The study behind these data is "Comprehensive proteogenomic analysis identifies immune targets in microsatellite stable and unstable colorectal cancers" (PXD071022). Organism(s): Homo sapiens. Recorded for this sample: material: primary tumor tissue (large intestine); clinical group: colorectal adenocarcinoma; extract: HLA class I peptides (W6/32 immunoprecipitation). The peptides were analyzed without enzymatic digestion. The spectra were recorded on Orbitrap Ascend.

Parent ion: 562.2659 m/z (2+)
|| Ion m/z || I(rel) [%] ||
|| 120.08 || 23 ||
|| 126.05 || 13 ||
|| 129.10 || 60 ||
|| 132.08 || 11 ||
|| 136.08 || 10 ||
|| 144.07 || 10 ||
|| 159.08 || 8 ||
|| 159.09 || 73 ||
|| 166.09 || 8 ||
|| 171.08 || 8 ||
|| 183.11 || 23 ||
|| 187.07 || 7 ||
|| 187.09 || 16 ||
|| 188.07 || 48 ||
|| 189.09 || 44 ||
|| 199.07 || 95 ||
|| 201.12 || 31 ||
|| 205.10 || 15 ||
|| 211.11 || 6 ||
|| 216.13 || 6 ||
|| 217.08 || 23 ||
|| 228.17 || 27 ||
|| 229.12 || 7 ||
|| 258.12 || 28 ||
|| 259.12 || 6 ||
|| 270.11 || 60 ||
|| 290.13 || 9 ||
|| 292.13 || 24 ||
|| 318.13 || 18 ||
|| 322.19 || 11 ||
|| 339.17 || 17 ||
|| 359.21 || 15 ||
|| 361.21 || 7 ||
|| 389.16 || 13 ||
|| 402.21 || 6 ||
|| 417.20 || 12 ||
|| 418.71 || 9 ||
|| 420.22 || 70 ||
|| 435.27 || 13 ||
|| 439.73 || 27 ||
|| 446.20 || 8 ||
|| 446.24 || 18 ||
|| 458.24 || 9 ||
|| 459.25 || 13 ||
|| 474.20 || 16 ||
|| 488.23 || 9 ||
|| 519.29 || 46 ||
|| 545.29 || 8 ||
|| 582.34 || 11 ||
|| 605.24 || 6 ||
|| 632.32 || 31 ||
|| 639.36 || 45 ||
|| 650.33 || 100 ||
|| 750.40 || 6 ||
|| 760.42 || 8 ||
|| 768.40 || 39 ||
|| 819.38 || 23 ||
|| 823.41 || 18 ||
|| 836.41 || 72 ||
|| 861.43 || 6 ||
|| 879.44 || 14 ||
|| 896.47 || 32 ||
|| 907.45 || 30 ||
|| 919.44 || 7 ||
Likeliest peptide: DTAWMVKSW
Confidence: almost certain, 99%
PTMs: none | Chemical formula: C52H74N12O14S | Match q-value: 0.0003 | Species: Homo sapiens | Precursor neutral mass: 1122.517 Da
Labelled peaks: Imm-W (159.09), y1-H2O (187.09), a2 (189.09), b2-H2O (199.07), y1 (205.10), int(KS) (216.13), b2 (217.08), int(VK) (228.17), int(AW) (258.12), b3-H2O (270.11), int(WM-CO) (290.13), y2 (292.13), int(WM) (318.13), int(MVK) (359.21), int(AWM) (389.16), y3-H2O (402.21), int(WMV) (417.20), y6++ (418.71), y3 (420.22), a4 (446.20), int(MVKS) (446.24), b4 (474.20), int(AWMV) (488.23), y4 (519.29), int(WMVK) (545.29), b5 (605.24), y5-H2O (632.32), y5 (650.33), y6-NH3 (819.38), y6 (836.41), y7 (907.45), b8 (919.44)
Probably mixed in: EVQEGFLRF/2 at m/z 562.79, with y1 (166.09), b2 (229.12), y2 (322.19), y3 (435.27), y4 (582.34), y5 (639.36), y6 (768.40), y7 (896.47)